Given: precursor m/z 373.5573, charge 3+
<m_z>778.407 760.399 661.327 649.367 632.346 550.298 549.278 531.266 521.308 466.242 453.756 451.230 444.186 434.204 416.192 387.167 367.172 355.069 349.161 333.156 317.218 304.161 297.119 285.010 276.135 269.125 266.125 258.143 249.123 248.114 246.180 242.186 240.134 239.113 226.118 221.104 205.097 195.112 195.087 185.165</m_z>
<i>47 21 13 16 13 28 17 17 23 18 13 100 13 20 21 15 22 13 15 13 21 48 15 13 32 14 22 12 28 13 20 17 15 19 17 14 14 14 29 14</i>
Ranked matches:
  VLKEQGFAVK: 0.99
Modifications: none | Monoisotopic mass: 1117.6495 Da | Error: +0.5 ppm | Intensity explained: 27% | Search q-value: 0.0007 | Protein match: ACT domain-containing protein (CT0111, Q8KG57) | Taxon: Chlorobaculum tepidum | Measured neutral mass: 1117.650 Da
Matched peaks: 778.41 y7, 276.14 int GFA, 521.31 y5, 760.40 y7-H2O, 317.22 y3, 246.18 y2, 649.37 y6, 185.17 a2, 632.35 y6-NH3, 453.76 y8++, 333.16 int QGF
Another precursor seems to contribute: AGHTVTVFER, 3+, precursor 372.86. Ions: 266.13 b3, 304.16 y2, 367.17 b4, 451.23 y3, 466.24 b5, 550.30 y4

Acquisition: Biological source: Chlorobaculum tepidum TLS. Protease used: trypsin. Fragmentation mode: HCD.